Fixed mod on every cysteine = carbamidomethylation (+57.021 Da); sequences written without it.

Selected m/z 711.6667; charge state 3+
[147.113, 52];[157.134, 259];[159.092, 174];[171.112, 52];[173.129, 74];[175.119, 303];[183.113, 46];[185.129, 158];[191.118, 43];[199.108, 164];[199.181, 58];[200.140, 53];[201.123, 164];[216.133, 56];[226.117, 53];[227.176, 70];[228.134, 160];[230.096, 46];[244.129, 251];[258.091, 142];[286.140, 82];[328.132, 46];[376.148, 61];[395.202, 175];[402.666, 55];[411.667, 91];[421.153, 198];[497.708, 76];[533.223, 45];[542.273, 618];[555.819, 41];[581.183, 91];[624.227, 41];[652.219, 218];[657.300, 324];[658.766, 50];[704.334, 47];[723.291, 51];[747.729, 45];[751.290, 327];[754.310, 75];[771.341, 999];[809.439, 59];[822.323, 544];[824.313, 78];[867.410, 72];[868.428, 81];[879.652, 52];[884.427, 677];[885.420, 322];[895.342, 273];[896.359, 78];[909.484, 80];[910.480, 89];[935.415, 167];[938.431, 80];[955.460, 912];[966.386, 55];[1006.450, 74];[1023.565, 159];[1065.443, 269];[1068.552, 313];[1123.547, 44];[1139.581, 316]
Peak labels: 157.134: internal-AL-28; 171.112: internal-AV; 175.119: y1; 185.129: internal-AL; 200.140: internal-LN-28; 216.133: a3; 226.117: b3-18; 228.134: internal-LN; 230.096: internal-PC-28; 244.129: b3; 258.091: internal-PC; 395.202: y3; 421.153: internal-PCY; 542.273: y4; 581.183: internal-PCYC; 652.219: internal-PCYCA; 657.300: y5; 751.290: internal-PCYCAV; 754.310: y6-17; 771.341: y6; 824.313: b7; 867.410: y7-17; 884.427: y7; 895.342: b8; 938.431: y8-17; 955.460: y8; 1065.443: b10; 1068.552: y9; 1139.581: y10
What it could be:
1. SGVPCYCAVALALNDFGYR, probability 99%
Modifications: only the fixed ones | Molecular formula: C94H141N25O28S2 | Precursor error: -1.7 ppm | Cleavages seen: 12 of 18 | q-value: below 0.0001 | Protein: Nicotinate phosphoribosyltransferase (NEMVEDRAFT_v1g89511, A7RQ43) | Protein positions: 289-307 | Measured neutral mass: 2131.978 Da | Order not shown by the fragments: S1-V3, P4-C7, G17-Y18

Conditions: Organism of origin: Nematostella vectensis. Cleavage enzyme: trypsin. Peptides were fragmented with HCD and the spectra were recorded on Q Exactive.